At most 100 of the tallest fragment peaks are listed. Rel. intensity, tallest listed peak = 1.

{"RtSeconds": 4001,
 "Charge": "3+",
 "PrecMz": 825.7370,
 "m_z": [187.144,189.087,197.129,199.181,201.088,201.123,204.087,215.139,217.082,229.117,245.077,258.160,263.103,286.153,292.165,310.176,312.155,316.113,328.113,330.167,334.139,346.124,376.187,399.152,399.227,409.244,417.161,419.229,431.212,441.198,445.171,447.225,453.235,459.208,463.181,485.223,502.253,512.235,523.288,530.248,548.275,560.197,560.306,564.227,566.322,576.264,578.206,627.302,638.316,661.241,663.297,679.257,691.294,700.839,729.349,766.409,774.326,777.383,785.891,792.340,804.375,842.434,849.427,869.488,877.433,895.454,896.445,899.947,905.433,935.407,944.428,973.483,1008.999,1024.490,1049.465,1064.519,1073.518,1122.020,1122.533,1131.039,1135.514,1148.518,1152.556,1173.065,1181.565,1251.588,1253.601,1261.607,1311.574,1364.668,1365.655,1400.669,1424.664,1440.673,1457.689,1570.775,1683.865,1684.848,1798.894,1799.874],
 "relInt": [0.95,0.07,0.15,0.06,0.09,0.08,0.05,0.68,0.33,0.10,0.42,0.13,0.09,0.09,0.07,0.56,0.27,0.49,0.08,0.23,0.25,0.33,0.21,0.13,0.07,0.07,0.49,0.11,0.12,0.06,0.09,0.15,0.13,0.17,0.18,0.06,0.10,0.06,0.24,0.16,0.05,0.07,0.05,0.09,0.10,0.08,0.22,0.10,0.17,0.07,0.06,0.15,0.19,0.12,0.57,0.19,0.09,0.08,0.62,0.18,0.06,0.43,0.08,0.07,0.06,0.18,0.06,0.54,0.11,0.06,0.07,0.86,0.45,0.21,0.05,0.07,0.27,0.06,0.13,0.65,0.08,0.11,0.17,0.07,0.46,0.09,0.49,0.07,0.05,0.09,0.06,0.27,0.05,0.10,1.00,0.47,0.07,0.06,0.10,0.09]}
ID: ITDEAFDILGFTQEEKDNVYK
Match confidence: 50%
Competing matches: LTDEAFDILGFTQEEKDNVYK (confidence 50%)
The I/L forms fit the peaks equally well.
Precursor neutral mass: 2474.189 Da
Fragment annotation (top candidate): a2 = 187.144 | int(TD-CO) = 189.087 | b2-H2O = 197.129 | int(EA) = 201.088 | int(DI-CO) = 201.123 | b2 = 215.139 | int(TD) = 217.082 | int(DI) = 229.117 | int(DE) = 245.077 | int(FD) = 263.103 | y2-H2O = 292.165 | y2 = 310.176 | b3-H2O = 312.155 | int(DEA) = 316.113 | int(TDE-H2O) = 328.113 | b3 = 330.167 | int(AFD) = 334.139 | int(TDE) = 346.124 | int(FDI) = 376.187 | int(DILG) = 399.227 | y3 = 409.244 | int(TDEA) = 417.161 | int(LGFT) = 419.229 | a4 = 431.212 | b4-H2O = 441.198 | int(AFDI) = 447.225 | b4 = 459.208 | int(DEAF) = 463.181 | a5 = 502.253 | b5-H2O = 512.235 | y4 = 523.288 | b5 = 530.248 | y10^2+ = 627.302 | y5 = 638.316 | y11^2+ = 700.839 | y12^2+ = 729.349 | y6 = 766.409 | b7-H2O = 774.326 | y13-NH3^2+ = 777.383 | y13^2+ = 785.891 | b7 = 792.340 | y14^2+ = 842.434 | y7-H2O = 877.433 | y7 = 895.454 | y15^2+ = 899.947 | b8 = 905.433 | y16^2+ = 973.483 | y17^2+ = 1008.999 | y8 = 1024.490 | y18-H2O^2+ = 1064.519 | y18^2+ = 1073.518 | y19-H2O^2+ = 1122.020 | y19-NH3^2+ = 1122.533 | y19^2+ = 1131.039 | y9 = 1152.556 | y20^2+ = 1181.565 | y10 = 1253.601 | y11 = 1400.669 | y12-NH3 = 1440.673 | y12 = 1457.689 | y13 = 1570.775 | y14 = 1683.865 | y15 = 1798.894

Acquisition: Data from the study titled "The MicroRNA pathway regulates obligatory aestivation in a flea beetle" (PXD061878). The biological source of the sample is Psylliodes chrysocephalus. Conditions of this sample: material: whole body, adult females (pool of 4). Proteins were subjected to digestion with trypsin. MS/MS on Q Exactive, fragmentation by HCD.